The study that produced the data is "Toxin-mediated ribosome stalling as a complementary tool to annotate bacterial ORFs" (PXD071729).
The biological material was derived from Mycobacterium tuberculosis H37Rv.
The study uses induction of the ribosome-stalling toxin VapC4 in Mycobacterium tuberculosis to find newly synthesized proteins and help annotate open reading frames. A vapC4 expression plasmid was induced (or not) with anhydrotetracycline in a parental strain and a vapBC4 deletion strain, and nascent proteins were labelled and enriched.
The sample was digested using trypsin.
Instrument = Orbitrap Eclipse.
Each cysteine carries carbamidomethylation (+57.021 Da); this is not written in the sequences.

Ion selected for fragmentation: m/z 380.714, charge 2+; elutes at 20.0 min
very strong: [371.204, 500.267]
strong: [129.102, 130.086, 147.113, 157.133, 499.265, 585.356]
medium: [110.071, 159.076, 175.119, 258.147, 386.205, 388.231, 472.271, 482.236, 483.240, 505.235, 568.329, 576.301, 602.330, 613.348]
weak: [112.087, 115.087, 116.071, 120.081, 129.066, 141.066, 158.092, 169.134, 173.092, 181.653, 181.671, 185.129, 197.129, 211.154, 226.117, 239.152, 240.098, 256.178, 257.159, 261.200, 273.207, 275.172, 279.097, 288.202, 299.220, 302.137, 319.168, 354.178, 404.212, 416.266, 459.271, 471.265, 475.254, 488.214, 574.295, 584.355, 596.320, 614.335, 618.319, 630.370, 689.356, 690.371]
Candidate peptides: {"ALTAEQK": "confident, 98%"}
Matched intensity: 26%
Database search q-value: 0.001
Protein match: Small ribosomal subunit protein uS15 (rpsO, P9WH55)
Position in protein: 2-8
Taxon: Mycobacterium tuberculosis
Measured neutral mass: 759.413 Da
Order not shown by the fragments: A1-L2
Peak assignments: y1 (147.113) | y2 (275.172) | y3 (404.212) | y4 (475.254) | y5 (576.301) | b2 (185.129) | y1-18 (129.102) | y1-17 (130.086) | y2-18 (257.159) | y2-17 (258.147) | y3-18 (386.205) | a2 (157.133)